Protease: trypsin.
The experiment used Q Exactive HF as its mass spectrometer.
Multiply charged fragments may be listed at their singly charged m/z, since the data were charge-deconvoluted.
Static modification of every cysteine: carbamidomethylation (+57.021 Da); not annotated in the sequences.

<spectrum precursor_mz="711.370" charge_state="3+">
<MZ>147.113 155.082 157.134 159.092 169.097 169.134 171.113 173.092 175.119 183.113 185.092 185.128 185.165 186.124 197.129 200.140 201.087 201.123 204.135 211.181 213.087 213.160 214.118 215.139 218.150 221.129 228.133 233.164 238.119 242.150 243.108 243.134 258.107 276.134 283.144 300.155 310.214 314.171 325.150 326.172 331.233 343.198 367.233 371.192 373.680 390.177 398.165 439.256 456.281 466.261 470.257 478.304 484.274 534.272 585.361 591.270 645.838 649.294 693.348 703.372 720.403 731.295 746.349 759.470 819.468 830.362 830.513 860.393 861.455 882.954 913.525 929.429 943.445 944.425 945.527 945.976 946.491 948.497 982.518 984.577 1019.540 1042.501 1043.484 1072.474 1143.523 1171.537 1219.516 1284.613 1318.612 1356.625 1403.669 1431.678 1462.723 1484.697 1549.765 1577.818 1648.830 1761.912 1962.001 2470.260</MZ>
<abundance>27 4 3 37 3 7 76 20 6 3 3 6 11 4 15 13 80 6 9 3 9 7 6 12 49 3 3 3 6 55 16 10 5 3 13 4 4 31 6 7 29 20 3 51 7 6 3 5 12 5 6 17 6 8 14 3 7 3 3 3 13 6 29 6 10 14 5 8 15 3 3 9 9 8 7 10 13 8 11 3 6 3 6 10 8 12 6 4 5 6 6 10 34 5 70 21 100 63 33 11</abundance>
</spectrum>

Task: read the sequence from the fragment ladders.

The neutral mass of the precursor (m/z 711.370, 3+) is 2131.088 Da.

Series: y; read from: C-terminus; start: water plus a proton (19.018):
y1 147.113: +128.095 = K
y2 218.150: +71.037 = A
y3 331.233: +113.083 = L/I
y4 478.304: +147.071 = F
y6 720.403: +242.099 = a gap (could be N + Q, in either order)
y7 819.468: +99.065 = V
y8 948.497: +129.029 = E
y9 1019.540: +71.043 = A
y? 1462.723: +443.183 = a stretch of undetermined residues
y? 1549.765: +87.042 = S
y? 1648.830: +99.065 = V
y? 1761.912: +113.082 = L/I
y? 1962.001: +200.089 = a gap (could be A + E, in either order)
Last y -> MH+ (whole peptide): 170.09 = a gap (could be A + V, or G + L/I, in either order)

b series, N-terminal residue first, counted from a proton (1.007):
b2 171.113: +170.106 = a gap (could be A + V, or G + L/I, in either order)
b3 242.150: +71.037 = A
b4 371.192: +129.042 = E
b5 484.274: +113.082 = L/I

Combined: [170.106 Da]AELVS[443.183 Da]AEV[242.099 Da]FLAK. These steps give only the mass of each gap. L stands for leucine or isoleucine, which have the same mass.

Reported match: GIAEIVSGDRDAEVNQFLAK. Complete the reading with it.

Gap 170.106 -> GI (170.106)
Gap 443.183 -> GDRD (443.176)
Gap 242.099 -> NQ (242.102)
Peptide mass: 2131.091 Da (calculated).

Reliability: high, 99%
Fragment assignments: 147.113 -> y1; 218.150 -> y2; 331.233 -> y3; 478.304 -> y4; 720.403 -> y6; 819.468 -> y7; 948.497 -> y8; 1019.540 -> y9; 645.838 -> y11²⁺; 1462.723 -> y13; 1549.765 -> y14; 1648.830 -> y15; 1761.912 -> y16; 945.976 -> y17²⁺; 1962.001 -> y18; 171.113 -> b2; 242.150 -> b3; 371.192 -> b4; 484.274 -> b5; 200.140 -> y2-H2O; 201.123 -> y2-NH3; 703.372 -> y6-NH3; 466.261 -> b5-H2O; 343.198 -> a4; 456.281 -> a5; 157.134 -> IA-CO internal; 173.092 -> AE-CO internal; 185.128 -> IA internal; 185.165 -> IV-CO internal; 186.124 -> VN-CO internal; 201.087 -> AE internal; 213.160 -> IV internal; 214.118 -> VN internal; 215.139 -> EI-CO internal; 243.108 -> NQ internal; 243.134 -> EI internal; 276.134 -> QF internal; 300.155 -> AEV internal; 314.171 -> IAE internal; 390.177 -> NQF internal